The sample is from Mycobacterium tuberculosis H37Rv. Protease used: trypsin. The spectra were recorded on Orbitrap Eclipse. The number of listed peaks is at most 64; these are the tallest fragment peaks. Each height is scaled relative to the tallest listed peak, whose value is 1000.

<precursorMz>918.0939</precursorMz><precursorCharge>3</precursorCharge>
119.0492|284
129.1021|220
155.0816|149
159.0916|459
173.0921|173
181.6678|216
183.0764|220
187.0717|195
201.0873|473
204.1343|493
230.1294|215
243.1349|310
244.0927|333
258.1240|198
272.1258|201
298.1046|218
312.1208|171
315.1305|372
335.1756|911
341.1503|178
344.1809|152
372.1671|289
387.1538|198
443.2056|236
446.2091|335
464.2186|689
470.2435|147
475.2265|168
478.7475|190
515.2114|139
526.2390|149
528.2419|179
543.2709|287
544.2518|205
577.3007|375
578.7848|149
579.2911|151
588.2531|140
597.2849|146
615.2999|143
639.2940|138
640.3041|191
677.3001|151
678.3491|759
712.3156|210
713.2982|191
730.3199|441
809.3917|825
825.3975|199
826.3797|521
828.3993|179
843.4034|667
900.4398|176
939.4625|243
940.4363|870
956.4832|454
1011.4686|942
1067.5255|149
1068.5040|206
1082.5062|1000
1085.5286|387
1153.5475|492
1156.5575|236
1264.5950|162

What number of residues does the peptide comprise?
26 residues.

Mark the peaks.
y(2) +GK at 204.13 | y(3) +M at 335.18 | y(4) +E at 464.22 | y(5) +L at 577.30 | y(6) +T at 678.35 | y(7) +M at 809.39 | y(8) +M at 940.44 | y(9) +A at 1011.47 | y(10) +A at 1082.51 | y(11) +A at 1153.55 | b(2) +WA at 258.12 | b(3) +N at 372.17 | b(4) +A at 443.21 | b(5) +T at 544.25 | b(7) +AD at 730.32 | b(8) +L at 843.40 | b(9) +L at 956.48 | b(10) +E at 1085.53 | b(11) +A at 1156.56 | y(1)-18 at 129.10 | y(4)-18 at 446.21 | b(5)-18 at 526.24 | b(6)-18 at 597.28 | b(7)-17 at 713.30 | b(8)-18 at 825.40 | b(8)-17 at 826.38 | b(9)-17 at 939.46 | b(10)-18 at 1067.53 | b(10)-17 at 1068.50 | a(2) at 230.13 | AT-18 internal at 155.08 | AT internal at 173.09 | EA-18 internal at 183.08 | AD internal at 187.07 | EA internal at 201.09 | LE internal at 243.13 | DQ internal at 244.09 | AEA internal at 272.13 | ADQ internal at 315.13 | TLE internal at 344.18 | AEAD internal at 387.15 | MTLE internal at 475.23 | immonium W at 159.09

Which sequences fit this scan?
WANATADLLEAEADQAAAMMTLEMGK, 98%

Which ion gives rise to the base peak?
m/z 1082.5062 is identified as y(10), representing the last 10 residues (AAMMTLEMGK), charge 1+.

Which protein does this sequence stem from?
Succinate-semialdehyde dehydrogenase [NADP(+)] 1 (gabD1, P9WNX9), residues 50 to 75.

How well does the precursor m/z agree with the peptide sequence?
Compared with the calculated m/z (918.0924), the error amounts to +1.6 ppm.